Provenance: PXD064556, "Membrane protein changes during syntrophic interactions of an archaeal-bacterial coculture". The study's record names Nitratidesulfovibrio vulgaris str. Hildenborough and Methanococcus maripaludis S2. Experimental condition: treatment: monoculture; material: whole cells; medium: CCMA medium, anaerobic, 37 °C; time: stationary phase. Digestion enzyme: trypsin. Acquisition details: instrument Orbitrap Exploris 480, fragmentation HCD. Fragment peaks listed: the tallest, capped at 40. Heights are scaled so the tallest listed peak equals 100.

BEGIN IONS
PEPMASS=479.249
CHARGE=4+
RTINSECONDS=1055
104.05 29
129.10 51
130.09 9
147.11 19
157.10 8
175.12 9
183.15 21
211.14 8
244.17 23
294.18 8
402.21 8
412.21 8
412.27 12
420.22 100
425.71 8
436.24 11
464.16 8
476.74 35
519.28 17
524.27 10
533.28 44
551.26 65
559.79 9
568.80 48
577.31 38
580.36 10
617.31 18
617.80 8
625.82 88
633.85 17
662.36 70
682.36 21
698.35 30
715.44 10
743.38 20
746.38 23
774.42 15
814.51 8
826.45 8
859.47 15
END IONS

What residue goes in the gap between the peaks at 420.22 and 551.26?
The gap comes to 131.04. The residue that fits is methionine (M), residue mass 131.04.

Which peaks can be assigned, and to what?
y1 = 175.12, y4 = 420.22, y5 = 551.26, b8²⁺ = 476.74, b9²⁺ = 533.28, b10²⁺ = 568.80, b11²⁺ = 625.82, b12²⁺ = 682.36, y4-H2O = 402.21, b9-H2O²⁺ = 524.27, b10-H2O²⁺ = 559.79, imm M = 104.05

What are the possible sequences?
KRGHTQDEIANIMGTSR
Estimated probability: 99%
Other candidates: none